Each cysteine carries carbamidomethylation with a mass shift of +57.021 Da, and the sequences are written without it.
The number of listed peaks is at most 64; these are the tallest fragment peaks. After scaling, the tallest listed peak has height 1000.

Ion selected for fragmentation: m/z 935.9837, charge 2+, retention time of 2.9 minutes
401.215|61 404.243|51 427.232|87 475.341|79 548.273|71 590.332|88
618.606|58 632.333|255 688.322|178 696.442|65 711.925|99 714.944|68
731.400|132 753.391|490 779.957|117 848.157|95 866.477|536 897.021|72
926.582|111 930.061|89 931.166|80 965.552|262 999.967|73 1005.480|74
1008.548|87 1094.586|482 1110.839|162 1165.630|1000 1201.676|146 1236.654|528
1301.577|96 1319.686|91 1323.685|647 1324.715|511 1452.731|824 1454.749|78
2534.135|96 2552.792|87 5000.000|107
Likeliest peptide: FASLESAAEVLYQFAPK, probability 0.99
Modified residues: none
Molecular formula: C88H131N19O26
Calculated mass: 1869.9513 Da
Matched intensity: 64%
Observed mass: 1869.953 Da
Order not shown by the fragments: F1-L4, Q13-K17
Peak assignments:
1165.630,y10
1452.731,y13
1323.685,y12
866.477,y7
1236.654,y11
753.391,y6
1094.586,y9
965.552,y8
688.322,b7-H2O
590.332,y5
1005.480,b10
548.273,b5
401.215,b4-H2O

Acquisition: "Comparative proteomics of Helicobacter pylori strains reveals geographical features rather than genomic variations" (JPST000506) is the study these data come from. Recorded for this sample: organism: Helicobacter pylori. Proteolysis: trypsin.